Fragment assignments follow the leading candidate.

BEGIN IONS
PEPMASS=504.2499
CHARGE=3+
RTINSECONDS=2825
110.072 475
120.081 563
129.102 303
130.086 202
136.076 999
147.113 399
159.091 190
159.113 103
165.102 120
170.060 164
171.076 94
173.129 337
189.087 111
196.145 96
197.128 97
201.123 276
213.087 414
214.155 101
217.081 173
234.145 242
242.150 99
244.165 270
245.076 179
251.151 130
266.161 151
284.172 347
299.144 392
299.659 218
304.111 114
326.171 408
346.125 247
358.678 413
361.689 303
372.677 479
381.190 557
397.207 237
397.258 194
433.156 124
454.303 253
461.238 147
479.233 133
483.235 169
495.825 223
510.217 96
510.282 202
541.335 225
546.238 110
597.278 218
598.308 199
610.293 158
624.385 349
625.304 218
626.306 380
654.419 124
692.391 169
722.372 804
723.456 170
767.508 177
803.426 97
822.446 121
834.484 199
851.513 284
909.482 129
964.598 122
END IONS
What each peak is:
147.113: y1
234.145: y2
397.207: y3
722.372: y6
361.689: y6++
479.233: b5
626.306: b6
129.102: y1-H2O
130.086: y1-NH3
598.308: a6
326.171: internal-PDL
110.072: imm H
120.081: imm F
136.076: imm Y
Suggested sequence: GGLHNFYPDLYSK - almost certain
Monoisotopic mass: 1509.7252 Da
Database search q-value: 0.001
Residues whose order the peaks leave open: G1-N5, P8-L10

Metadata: The sample under study is from Maribacter sp. MAR_2009_72. The sample: strain: MAR_2009_72 (DSM 29384); material: cells; medium: HaHa_100V with 0.3 g/L casamino acids; treatment: galactose; dose: 2 g/L; time: harvest at OD600 0.25. Cleaved with trypsin. Which instrument and fragmentation? Q Exactive HF and HCD.